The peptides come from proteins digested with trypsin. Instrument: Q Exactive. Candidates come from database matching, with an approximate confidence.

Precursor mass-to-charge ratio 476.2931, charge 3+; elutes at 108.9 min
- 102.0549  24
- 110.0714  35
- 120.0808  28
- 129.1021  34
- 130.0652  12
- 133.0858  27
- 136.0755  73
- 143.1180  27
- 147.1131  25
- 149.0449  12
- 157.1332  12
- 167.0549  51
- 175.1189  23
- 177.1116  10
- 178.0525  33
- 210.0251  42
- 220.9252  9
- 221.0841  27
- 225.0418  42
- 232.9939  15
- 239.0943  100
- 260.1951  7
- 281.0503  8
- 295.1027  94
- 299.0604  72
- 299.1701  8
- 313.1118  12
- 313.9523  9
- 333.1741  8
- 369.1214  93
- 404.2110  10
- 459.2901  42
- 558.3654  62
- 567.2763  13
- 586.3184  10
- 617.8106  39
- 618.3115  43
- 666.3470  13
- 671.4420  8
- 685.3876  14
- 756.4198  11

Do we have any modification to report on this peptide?
No, there is none to report.

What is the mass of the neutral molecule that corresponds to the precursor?
In daltons, 1425.857, from (m/z − 1.00728) × 3.

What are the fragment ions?
ion	m/z
y1 +K	147.1131
y2 +L	260.1951
y4 +AQ	459.2901
y5 +V	558.3654
y6 +I	671.4420
b6	586.3184
b7 +V	685.3876
b8 +A	756.4198
y1-H2O	129.1021
a2	143.1180

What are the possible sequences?
GIDKATVAIVAQLK 0.99

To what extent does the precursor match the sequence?
Compared with the calculated m/z (476.2924), the error amounts to +1.4 ppm.

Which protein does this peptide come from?
Chaperonin GroEL (groEL, P30718), residues 119 to 132.